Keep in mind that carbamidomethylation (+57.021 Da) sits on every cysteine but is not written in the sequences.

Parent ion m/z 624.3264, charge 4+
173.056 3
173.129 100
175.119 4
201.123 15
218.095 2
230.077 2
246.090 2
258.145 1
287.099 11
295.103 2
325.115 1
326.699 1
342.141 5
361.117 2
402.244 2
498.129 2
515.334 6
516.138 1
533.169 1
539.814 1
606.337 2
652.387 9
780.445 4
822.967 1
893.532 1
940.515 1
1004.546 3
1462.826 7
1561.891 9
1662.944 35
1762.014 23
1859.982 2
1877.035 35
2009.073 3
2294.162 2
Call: TVGDNMDVTVLRDGQLQHIQVR
Estimated probability: 99%
Molecular formula: C104H176N34O35S | Monoisotopic mass: 2493.2758 Da | Intensity explained: 94% | Bonds covered: 15 of 21 | From protein: Putative 2-alkenal reductase (NVIE_011300, A0A060HP70) | Protein positions: 374-395 | Taxon: Nitrososphaera viennensis | Order not shown by the fragments: T1-V2, D4-N5, L11-D13, G14-Q15, Q20-V21
Fragment assignments:
mz,ion
175.119,y1
402.244,y3
515.334,y4
652.387,y5
326.699,y5^2
780.445,y6
893.532,y7
539.814,y9^2
1462.826,y12
1561.891,y13
1662.944,y14
1762.014,y15
1877.035,y16
1004.546,y17^2
2294.162,y20
201.123,b2
258.145,b3
822.967,y14-H2O^2
1859.982,y16-NH3
173.129,a2
173.056,internal-GD
218.095,internal-NM-CO
230.077,internal-DN
246.090,internal-NM
287.099,internal-GDN
361.117,internal-DNM

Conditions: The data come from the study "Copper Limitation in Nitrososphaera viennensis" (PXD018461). The sample under study is from Nitrososphaera viennensis EN76. Sample conditions: strain: EN76; material: cells; treatment: copper limitation (TETA chelator); time: 13 days; extract: TRIzol protein extract. Protease: trypsin. Data were collected on Q Exactive Plus. Peaks come from MaxQuant's processed lists, in which most multiply charged fragments are given as 1+.